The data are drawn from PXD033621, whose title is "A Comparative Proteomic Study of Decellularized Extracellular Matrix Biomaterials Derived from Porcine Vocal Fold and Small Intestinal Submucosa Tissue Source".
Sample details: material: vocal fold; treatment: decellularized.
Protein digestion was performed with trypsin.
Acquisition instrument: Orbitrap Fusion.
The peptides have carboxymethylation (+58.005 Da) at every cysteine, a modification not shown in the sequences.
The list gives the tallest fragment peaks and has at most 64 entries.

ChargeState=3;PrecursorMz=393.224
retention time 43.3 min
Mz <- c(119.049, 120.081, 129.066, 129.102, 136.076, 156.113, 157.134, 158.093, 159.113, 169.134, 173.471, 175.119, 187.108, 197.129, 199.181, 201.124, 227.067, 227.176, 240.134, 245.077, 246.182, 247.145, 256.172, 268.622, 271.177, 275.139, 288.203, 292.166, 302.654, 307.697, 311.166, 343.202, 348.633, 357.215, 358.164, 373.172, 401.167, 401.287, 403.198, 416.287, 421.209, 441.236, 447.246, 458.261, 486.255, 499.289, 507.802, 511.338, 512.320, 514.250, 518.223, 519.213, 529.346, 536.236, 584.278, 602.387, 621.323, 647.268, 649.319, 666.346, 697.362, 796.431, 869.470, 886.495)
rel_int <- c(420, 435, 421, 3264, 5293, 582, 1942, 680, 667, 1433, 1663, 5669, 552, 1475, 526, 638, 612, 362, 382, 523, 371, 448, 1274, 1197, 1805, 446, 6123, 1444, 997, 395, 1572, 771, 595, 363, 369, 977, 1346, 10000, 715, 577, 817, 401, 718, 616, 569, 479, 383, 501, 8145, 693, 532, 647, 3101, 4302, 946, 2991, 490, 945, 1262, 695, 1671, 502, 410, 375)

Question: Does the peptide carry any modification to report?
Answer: Negative.

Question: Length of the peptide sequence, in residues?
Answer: 9 amino acid residues.

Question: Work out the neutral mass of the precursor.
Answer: 1176.650 Da, which is the difference m/z − 1.00728 multiplied by 3.

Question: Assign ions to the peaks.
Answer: y1 +R 175.12; y2 +L 288.20; y3 +I 401.29; y4 +Q 529.35; y7 +EDL 886.50; y8^2+ +K 507.80; b2 +YK 292.17; b3 +E 421.21; b4 +D 536.24; b4^2+ 268.62; b5 +L 649.32; y1-NH3 158.09; y2-NH3 271.18; y4-H2O 511.34; y4-NH3 512.32; y7-NH3 869.47; y8-NH3^2+ 499.29; b2-NH3 275.14; b3-H2O 403.20; b4-H2O 518.22; b4-NH3 519.21; a5 621.32; int. IL-CO 199.18; int. ED-H2O 227.07; int. IL 227.18; int. ED 245.08; int. EDL 358.16; int. KED 373.17; int. KEDL 486.26; imm. Y 136.08

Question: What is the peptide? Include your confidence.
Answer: YKEDLQILR
Certainty: 99%

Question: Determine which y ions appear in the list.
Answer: y1, y2, y3, y4, y7 and y8.

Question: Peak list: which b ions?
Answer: b2, b3, b4 and b5.